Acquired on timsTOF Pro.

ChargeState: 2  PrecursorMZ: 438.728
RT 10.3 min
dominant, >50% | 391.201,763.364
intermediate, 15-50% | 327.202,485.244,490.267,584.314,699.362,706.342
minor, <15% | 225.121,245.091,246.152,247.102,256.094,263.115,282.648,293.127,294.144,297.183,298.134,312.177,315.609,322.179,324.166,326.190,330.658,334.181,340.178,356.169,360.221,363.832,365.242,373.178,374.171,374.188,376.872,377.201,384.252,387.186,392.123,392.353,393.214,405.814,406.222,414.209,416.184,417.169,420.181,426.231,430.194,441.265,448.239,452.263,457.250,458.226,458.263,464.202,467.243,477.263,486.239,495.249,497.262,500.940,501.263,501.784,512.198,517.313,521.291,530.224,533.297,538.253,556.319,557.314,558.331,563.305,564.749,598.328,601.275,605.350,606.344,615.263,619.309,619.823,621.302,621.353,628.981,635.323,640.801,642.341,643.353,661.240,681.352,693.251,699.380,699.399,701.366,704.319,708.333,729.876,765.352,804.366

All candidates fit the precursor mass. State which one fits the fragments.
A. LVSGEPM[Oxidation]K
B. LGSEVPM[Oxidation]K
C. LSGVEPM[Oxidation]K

Option B. b and y ions matched to peaks: 3 for A, 7 for B and 4 for C.

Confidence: 99%
What each peak is: 294.144 = y_2 | 327.202 = y_3-64 | 373.178 = y_7-18^2 | 374.171 = y_3-17 | 387.186 = b_4 | 391.201 = y_3 | 490.267 = y_4 | 619.309 = y_5 | 642.341 = y_6-64 | 699.362 = y_7-64 | 706.342 = y_6 | 763.364 = y_7